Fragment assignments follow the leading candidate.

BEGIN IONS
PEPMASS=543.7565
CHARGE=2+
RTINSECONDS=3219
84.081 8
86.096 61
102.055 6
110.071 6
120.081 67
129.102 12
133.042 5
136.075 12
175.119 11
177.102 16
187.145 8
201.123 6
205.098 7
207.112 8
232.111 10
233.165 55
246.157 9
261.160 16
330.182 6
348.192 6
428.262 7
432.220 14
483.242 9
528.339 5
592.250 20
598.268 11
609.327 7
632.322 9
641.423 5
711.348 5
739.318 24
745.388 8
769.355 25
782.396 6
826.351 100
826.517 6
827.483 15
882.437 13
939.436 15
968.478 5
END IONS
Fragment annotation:
ion	m/z
immonium L/I	86.096
immonium E	102.055
immonium F	120.081
immonium C(cam)	133.042
y1	175.119
LS internal	201.123
a2	233.165
y2	246.157
b2	261.160
b3-18	330.182
b3	348.192
y4	432.220
y5	592.250
y6	739.318
y7	826.351
y8	939.436
Best hit: FLSFC[Carbamidomethyl]GEAR
How sure: firm
Modified residues: carbamidomethylation on C5
Molecular formula: C48H71N13O14S
Theoretical neutral mass: 1085.4964 Da
Matched intensity: 65%
Bond coverage: 7 of 8
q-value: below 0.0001
Organism: Toxoplasma gondii
Precursor neutral mass: 1085.498 Da
Residues the ladder does not order: G6-E7

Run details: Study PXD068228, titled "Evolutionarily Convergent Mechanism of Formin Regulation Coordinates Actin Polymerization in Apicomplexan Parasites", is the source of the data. The sample was taken from Toxoplasma gondii ME49. Digestion was done with trypsin. Instrument used: Orbitrap Eclipse.